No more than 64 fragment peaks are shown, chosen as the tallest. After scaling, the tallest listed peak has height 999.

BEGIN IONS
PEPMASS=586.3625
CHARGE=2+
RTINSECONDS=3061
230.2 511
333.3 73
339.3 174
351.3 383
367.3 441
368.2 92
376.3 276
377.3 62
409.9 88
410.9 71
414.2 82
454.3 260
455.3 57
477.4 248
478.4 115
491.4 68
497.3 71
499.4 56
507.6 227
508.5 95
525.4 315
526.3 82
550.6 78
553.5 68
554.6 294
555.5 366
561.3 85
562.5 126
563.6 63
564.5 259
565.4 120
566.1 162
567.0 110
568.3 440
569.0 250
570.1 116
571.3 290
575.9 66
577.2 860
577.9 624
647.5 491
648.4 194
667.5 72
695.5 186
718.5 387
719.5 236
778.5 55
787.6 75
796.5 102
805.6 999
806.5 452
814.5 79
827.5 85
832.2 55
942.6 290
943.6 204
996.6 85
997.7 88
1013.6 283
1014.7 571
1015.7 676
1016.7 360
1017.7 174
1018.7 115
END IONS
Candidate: (+229.16)-HSAGLTK(+229.16)
ID confidence: good, 95%
Mods: a TMT 6/10/11-plex tag on the N-terminus and a TMT 6/10/11-plex tag on K7
Molecular formula: C46[13C]8H92N12[15N]2O14
Precursor error: -1.9 ppm
Protein's organism: Homo sapiens
Measured neutral mass: 1170.710 Da
Order taken from the database: G4-L5
Matched peaks: 376.3 (y1+ +K(+229.16)), 477.4 (y2+ +T), 647.5 (y4+ +GL), 718.5 (y5+ +A), 805.6 (y6+ +S), 367.3 (b1+ +(+229.16)-H), 454.3 (b2+ +S), 525.4 (b3+ +A), 695.5 (b5+ +GL), 796.5 (b6+ +T), 787.6 (y6-H2O+), 778.5 (b6-H2O+), 339.3 (a1+), 497.3 (a3+), 667.5 (a5+), 577.2 (parent-H2O++), 368.2 (b1+ isotope), 377.3 (y1+ isotope), 455.3 (b2+ isotope), 526.3 (b3+ isotope), 648.4 (y4+ isotope), 719.5 (y5+ isotope), 806.5 (y6+ isotope)

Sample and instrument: Sample species: Homo sapiens. Peptides were generated by digestion with trypsin. Recorded with CID fragmentation (instrument: Orbitrap Fusion). Fragment masses are of low resolution, good to about 0.5 m/z.